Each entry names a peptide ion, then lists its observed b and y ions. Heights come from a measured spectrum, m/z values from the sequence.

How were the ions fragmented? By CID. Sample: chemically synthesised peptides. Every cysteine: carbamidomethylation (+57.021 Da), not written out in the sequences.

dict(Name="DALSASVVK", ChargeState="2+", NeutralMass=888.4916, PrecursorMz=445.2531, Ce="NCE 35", msms={147.113: (3, "y1"), 187.071: (29, "b2"), 246.181: (2, "y2"), 252.163: (1, "y5 2+"), 295.679: (1, "y6 2+"), 300.155: (30, "b3"), 345.250: (1, "y3"), 352.221: (14, "y7 2+"), 387.187: (12, "b4"), 432.282: (8, "y4"), 458.225: (1, "b5"), 503.319: (20, "y5"), 545.257: (1, "b6"), 590.351: (100, "y6"), 644.325: (6, "b7"), 703.435: (58, "y7"), 743.393: (5, "b8"), 774.472: (1, "y8")})

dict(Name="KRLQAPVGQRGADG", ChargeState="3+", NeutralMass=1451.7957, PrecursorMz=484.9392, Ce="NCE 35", msms={191.066: (6, "y2"), 199.647: (5, "b3 2+"), 238.117: (1, "y5 2+"), 262.103: (2, "y3"), 285.203: (16, "b2"), 299.195: (15, "b5 2+"), 302.146: (4, "y6 2+"), 319.125: (5, "y4"), 330.657: (13, "y7 2+"), 347.722: (30, "b6 2+"), 380.191: (7, "y8 2+"), 397.256: (45, "b7 2+"), 398.287: (17, "b3"), 425.767: (20, "b8 2+"), 428.717: (75, "y9 2+"), 464.236: (63, "y10 2+"), 526.346: (20, "b4"), 528.265: (7, "y11 2+"), 596.357: (36, "b11 2+"), 597.383: (71, "b5"), 603.284: (29, "y6"), 631.876: (14, "b12 2+"), 660.306: (100, "y7"), 689.389: (25, "b13 2+"), 694.436: (4, "b6"), 759.374: (23, "y8"), 793.504: (2, "b7"), 850.526: (1, "b8"), 856.427: (19, "y9"), 927.464: (2, "y10"), 1055.523: (1, "y11"), 1168.607: (1, "y12")})

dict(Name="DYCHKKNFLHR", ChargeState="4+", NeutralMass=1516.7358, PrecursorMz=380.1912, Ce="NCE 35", msms={142.425: (1, "y3 3+"), 156.593: (1, "y2 2+"), 175.119: (9, "y1"), 191.448: (1, "y4 3+"), 213.135: (1, "y3 2+"), 229.463: (1, "y5 3+"), 235.432: (1, "b5 3+"), 272.161: (2, "y6 3+"), 278.131: (1, "b6 3+"), 279.098: (3, "b2"), 288.597: (2, "b4 2+"), 312.178: (27, "y2"), 314.859: (4, "y7 3+"), 316.145: (1, "b7 3+"), 360.546: (15, "y8 3+"), 365.168: (14, "b8 3+"), 402.862: (7, "b9 3+"), 413.889: (100, "y9 3+"), 416.692: (3, "b6 2+"), 425.262: (7, "y3"), 439.128: (2, "b3"), 448.549: (11, "b10 3+"), 468.244: (28, "y10 3+"), 471.785: (29, "y7 2+"), 473.714: (1, "b7 2+"), 540.315: (2, "y8 2+"), 547.248: (2, "b8 2+"), 572.330: (3, "y4"), 576.187: (1, "b4"), 603.790: (1, "b9 2+"), 620.330: (1, "y9 2+"), 672.319: (1, "b10 2+"), 686.373: (2, "y5"), 704.282: (1, "b5"), 814.468: (1, "y6"), 946.420: (1, "b7")})

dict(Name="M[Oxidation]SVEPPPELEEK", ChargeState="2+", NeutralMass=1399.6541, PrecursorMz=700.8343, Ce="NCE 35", msms={235.075: (6, "b2"), 276.155: (1, "y2"), 334.143: (15, "b3"), 405.198: (1, "y3"), 421.219: (1, "y7 2+"), 463.186: (31, "b4"), 469.745: (6, "y8 2+"), 518.282: (1, "y4"), 534.266: (1, "y9 2+"), 560.238: (1, "b5"), 583.801: (1, "y10 2+"), 627.317: (1, "y11 2+"), 647.325: (1, "y5"), 657.291: (1, "b6"), 744.377: (1, "y6"), 754.344: (1, "b7"), 841.430: (4, "y7"), 883.387: (1, "b8"), 938.483: (100, "y8"), 996.471: (1, "b9"), 1067.526: (26, "y9"), 1125.513: (1, "b10"), 1166.594: (5, "y10"), 1253.626: (1, "y11"), 1254.556: (1, "b11")})

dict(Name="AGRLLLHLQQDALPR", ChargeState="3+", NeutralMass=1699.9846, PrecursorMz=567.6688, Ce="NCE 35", msms={175.119: (3, "y1"), 193.132: (1, "y3 2+"), 256.171: (1, "b5 2+"), 272.172: (20, "y2"), 285.167: (4, "b3"), 286.164: (1, "y5 2+"), 350.193: (3, "y6 2+"), 381.243: (78, "b7 2+"), 385.256: (11, "y3"), 398.251: (3, "b4"), 414.222: (4, "y7 2+"), 437.785: (85, "b8 2+"), 456.293: (84, "y4"), 470.764: (14, "y8 2+"), 501.814: (82, "b9 2+"), 511.335: (20, "b5"), 539.294: (46, "y9 2+"), 571.320: (7, "y5"), 595.836: (4, "y10 2+"), 623.357: (100, "b11 2+"), 624.419: (62, "b6"), 652.378: (7, "y11 2+"), 658.875: (33, "b12 2+"), 699.378: (90, "y6"), 708.920: (12, "y12 2+"), 715.417: (30, "b13 2+"), 761.478: (73, "b7"), 786.970: (5, "y13 2+"), 815.481: (1, "y14 2+"), 827.437: (77, "y7"), 874.562: (22, "b8"), 940.521: (28, "y8"), 1002.621: (3, "b9"), 1077.580: (1, "y9"), 1190.664: (1, "y10"), 1316.743: (1, "b12"), 1429.827: (1, "b13")})

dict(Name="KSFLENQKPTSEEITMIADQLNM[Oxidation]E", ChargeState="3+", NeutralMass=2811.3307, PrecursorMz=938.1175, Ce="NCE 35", msms={295.096: (2, "y2"), 360.190: (1, "b6 2+"), 363.203: (1, "b3"), 409.139: (9, "y3"), 476.287: (1, "b4"), 488.267: (1, "b8 2+"), 522.223: (4, "y4"), 536.793: (1, "b9 2+"), 587.317: (1, "b10 2+"), 605.329: (4, "b5"), 630.833: (1, "b11 2+"), 650.281: (4, "y5"), 695.354: (3, "b12 2+"), 719.372: (2, "b6"), 765.308: (13, "y6"), 816.417: (49, "b14 2+"), 836.345: (36, "y7"), 847.431: (6, "b7"), 866.941: (24, "b15 2+"), 932.461: (1, "b16 2+"), 949.430: (9, "y8"), 975.526: (5, "b8"), 983.461: (2, "y17 2+"), 989.004: (100, "b17 2+"), 1024.522: (41, "b18 2+"), 1047.490: (1, "y18 2+"), 1080.470: (9, "y9"), 1082.036: (10, "b19 2+"), 1104.512: (2, "y19 2+"), 1146.065: (23, "b20 2+"), 1173.626: (1, "b10"), 1181.518: (15, "y10"), 1225.575: (1, "y21 2+"), 1260.658: (21, "b11"), 1294.602: (3, "y11"), 1333.146: (1, "b23 2+"), 1342.625: (2, "y23 2+"), 1389.701: (2, "b12"), 1423.644: (1, "y12"), 1518.743: (1, "b13"), 1552.687: (1, "y13"), 1631.828: (1, "b14"), 1639.719: (1, "y14"), 1837.819: (1, "y16")})

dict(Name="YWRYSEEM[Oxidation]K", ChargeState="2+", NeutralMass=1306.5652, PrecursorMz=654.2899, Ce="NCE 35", msms={294.148: (27, "y2"), 320.136: (1, "y5 2+"), 350.150: (5, "b2"), 401.668: (1, "y6 2+"), 423.191: (8, "y3"), 443.198: (1, "b6 2+"), 479.719: (4, "y7 2+"), 506.251: (14, "b3"), 507.719: (9, "b7 2+"), 552.233: (4, "y4"), 572.758: (10, "y8 2+"), 581.237: (9, "b8 2+"), 639.265: (7, "y5"), 669.314: (4, "b4"), 756.346: (7, "b5"), 802.329: (12, "y6"), 885.389: (45, "b6"), 958.430: (7, "y7"), 1014.432: (100, "b7"), 1144.509: (2, "y8"), 1161.467: (22, "b8")})